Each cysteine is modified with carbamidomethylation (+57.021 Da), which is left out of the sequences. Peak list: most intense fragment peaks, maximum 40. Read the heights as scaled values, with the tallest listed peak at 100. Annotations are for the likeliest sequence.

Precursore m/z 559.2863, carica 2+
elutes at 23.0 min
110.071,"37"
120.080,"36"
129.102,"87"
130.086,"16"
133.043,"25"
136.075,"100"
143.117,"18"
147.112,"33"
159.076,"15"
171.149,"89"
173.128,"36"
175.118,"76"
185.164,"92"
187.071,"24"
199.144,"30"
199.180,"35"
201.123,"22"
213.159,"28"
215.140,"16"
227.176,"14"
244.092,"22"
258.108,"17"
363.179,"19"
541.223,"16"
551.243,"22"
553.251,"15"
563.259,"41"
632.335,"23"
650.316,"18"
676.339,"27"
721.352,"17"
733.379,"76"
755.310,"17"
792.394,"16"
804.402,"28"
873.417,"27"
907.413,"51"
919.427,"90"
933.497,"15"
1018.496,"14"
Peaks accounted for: y1 (175.118), y3 (363.179), y5 (563.259), y6 (676.339), y7 (804.402), y8 (919.427), y9 (1018.496), b2 (199.144), a2 (171.149), internal AEG (258.108)
Matches:
* VVDQLAEGMR | 99%
PTMs: none
Elemental formula: C46H80N14O16S
Calculated mass: 1116.5597 Da
Precursor mass error: -1.5 ppm
Intensity explained: 31%
Backbone bonds with an ion: 7 of 9

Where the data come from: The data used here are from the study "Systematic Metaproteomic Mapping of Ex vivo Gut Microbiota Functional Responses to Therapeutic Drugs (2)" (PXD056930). Ex vivo fecal microbiota cultured with drugs; proteins trypsin-digested; label-free nanoLC-MS/MS on C18 tip column, 1 h gradient, Orbitrap Exploris 480, DDA top-15 HCD. Sample conditions: organism: human gut metagenome; material: feces (ex vivo cultured gut microbiota). The proteins underwent trypsin digestion. Acquisition details: instrument Orbitrap Exploris 480, fragmentation HCD.